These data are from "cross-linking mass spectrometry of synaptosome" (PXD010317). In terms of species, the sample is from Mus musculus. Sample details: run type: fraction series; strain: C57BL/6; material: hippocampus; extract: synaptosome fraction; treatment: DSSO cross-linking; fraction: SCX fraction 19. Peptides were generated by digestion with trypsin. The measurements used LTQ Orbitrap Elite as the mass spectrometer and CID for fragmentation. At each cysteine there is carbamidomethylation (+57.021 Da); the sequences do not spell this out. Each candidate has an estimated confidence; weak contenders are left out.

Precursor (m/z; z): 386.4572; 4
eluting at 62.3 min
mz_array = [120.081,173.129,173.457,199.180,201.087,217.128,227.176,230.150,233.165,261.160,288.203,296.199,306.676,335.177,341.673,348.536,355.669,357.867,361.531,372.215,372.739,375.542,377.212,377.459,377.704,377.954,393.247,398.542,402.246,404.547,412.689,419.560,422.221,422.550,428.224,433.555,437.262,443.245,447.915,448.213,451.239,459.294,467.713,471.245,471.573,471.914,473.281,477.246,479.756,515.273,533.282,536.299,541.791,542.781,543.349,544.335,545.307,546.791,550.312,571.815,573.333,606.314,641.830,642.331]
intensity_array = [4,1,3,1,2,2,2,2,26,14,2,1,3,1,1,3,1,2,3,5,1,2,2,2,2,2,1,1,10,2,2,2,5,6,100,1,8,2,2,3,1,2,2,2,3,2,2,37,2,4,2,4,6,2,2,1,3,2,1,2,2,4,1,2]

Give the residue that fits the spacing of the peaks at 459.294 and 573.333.
A difference of 114.039 is observed; it matches asparagine (N), residue mass 114.043.

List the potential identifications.
#1 LFAECHVINPSKK (98%)

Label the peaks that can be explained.
459.294  y4
230.150  y4 2+
573.333  y5
393.247  y7 2+
541.791  y9 2+
361.531  y9 3+
606.314  y10 2+
404.547  y10 3+
641.830  y11 2+
428.224  y11 3+
477.246  y12 3+
261.160  b2
533.282  y9-NH3 2+
233.165  a2
201.087  int(AE)
120.081  F immonium
642.331  y11 2+ isotope

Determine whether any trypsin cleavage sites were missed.
1; cleavage was missed after K12.

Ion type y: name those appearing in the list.
y4, y5, y7, y9, y10, y11 and y12.

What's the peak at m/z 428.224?
m/z: 428.224 | Ion: y11 3+ | Description: the last 11 residues (AECHVINPSKK), charge 3+

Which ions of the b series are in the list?
b2.